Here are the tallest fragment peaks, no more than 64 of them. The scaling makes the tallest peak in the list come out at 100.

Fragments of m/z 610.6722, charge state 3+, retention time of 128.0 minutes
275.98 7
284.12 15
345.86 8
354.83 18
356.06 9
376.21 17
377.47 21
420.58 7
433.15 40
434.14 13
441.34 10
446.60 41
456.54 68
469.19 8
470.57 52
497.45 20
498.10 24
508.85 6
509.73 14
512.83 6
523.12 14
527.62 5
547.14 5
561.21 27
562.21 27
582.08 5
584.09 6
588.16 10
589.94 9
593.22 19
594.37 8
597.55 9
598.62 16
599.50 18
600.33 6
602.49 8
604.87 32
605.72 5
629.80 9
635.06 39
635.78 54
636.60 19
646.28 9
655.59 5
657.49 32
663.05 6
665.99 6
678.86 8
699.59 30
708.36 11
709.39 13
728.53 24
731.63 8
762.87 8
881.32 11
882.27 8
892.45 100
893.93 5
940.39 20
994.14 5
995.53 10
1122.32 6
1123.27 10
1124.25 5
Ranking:
#1 [+229.1629]-MSSQAFLQFQGK[+229.1629], 90%
PTMs: a TMT 6/10/11-plex tag on the N-terminus and a TMT 6/10/11-plex tag on K12 | Molecular formula: C77[13C]8H134N18[15N]2O22S | Precursor mass error: +2.0 ppm | Bonds covered: 7 of 11 | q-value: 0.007 | Species: Mus musculus | Observed mass: 1828.995 Da | Order not shown by the fragments: M1-Q4, A5-F6
Peak identities:
b9++: 635.78
y2: 433.15
parent-H2O+++: 604.87
b10++: 699.59
y3: 561.21
b7++: 498.10
y4++: 354.83
y1: 376.21
y2 iso1: 434.14
b6: 881.32
y4: 708.36
b6++: 441.34
b4-NH3: 646.28
b4: 663.05
b8: 1122.32
y8++: 584.09

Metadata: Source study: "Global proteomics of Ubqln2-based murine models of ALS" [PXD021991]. The study's record names Homo sapiens and Mus musculus. The proteins were cleaved with trypsin. Fragmented using CID. The fragment scans are low resolution (about ±0.5 m/z).